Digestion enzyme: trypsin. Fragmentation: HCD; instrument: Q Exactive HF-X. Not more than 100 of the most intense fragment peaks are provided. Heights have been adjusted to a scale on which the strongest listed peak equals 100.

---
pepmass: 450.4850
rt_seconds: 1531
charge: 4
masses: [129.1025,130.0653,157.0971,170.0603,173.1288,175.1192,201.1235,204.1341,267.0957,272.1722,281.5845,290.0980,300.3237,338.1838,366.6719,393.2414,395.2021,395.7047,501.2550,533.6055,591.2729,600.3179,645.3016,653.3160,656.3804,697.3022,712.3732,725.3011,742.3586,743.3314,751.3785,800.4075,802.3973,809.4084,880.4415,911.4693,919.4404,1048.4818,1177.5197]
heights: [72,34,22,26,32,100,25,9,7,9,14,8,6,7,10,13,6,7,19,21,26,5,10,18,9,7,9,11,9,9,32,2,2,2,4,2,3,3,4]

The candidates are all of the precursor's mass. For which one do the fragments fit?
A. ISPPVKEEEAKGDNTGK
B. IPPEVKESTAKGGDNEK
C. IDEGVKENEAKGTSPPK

It is A, ISPPVKEEEAKGDNTGK. b and y ions matched: 11 for A, 1 for B and 0 for C.

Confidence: very high
Peak identities: {"204.1341": "y2", "591.2729": "y6", "395.7047": "y8^2+", "919.4404": "y9", "1048.4818": "y10", "1177.5197": "y11", "653.3160": "y12^2+", "751.3785": "y14^2+", "501.2550": "y14^3+", "533.6055": "y15^3+", "201.1235": "b2", "129.1025": "y1-18", "173.1288": "a2"}